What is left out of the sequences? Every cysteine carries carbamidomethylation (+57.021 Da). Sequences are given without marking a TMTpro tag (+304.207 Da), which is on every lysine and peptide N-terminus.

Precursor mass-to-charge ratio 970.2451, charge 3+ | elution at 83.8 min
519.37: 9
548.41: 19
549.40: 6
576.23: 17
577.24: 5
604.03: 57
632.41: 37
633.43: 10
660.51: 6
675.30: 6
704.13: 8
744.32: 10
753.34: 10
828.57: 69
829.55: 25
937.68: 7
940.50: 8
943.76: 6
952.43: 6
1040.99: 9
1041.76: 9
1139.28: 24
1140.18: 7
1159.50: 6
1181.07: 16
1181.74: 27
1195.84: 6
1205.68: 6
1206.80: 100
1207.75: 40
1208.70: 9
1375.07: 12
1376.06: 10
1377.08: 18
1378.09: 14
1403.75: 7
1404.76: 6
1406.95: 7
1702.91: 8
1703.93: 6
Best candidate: TLLPVPSFEDVSIPEKPK
Probability: 0.99
Not ruled out: nothing close
Mods: only the fixed ones
Cleavages seen: 8 of 17
From protein: Large ribosomal subunit protein uL16m (MRPL16, Q9NX20)
Residues: 32-49
Organism: Homo sapiens
Observed mass: 2907.713 Da
What each peak is:
y2	548.41
y5	1206.80
y5++	604.03
y6++	660.51
y7	1406.95
y7++	704.13
y13++	1040.99
y15++	1139.28
y16++	1195.84
b2	519.37
b3	632.41
b5	828.57
b10	1403.75
b13	1702.91
b16++	1181.07
y2 isotope	549.40
b3 isotope	633.43
b5 isotope	829.55
y5 isotope	1207.75
b10 isotope	1404.76
b13 isotope	1703.93

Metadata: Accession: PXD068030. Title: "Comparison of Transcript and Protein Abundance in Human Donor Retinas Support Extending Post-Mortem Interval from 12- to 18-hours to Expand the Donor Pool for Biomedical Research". The specimen is from Homo sapiens. Experimental condition: material: retina (macular punch inferior to fovea); mixed in multiplex: post-mortem interval 12 h and 18 h, 7 donors; fraction: high pH fraction 33% acetonitrile. Enzyme: trypsin. For these measurements the instrument was Orbitrap Eclipse and fragmentation was done by CID. Expect fragment mass errors of up to 0.5 m/z.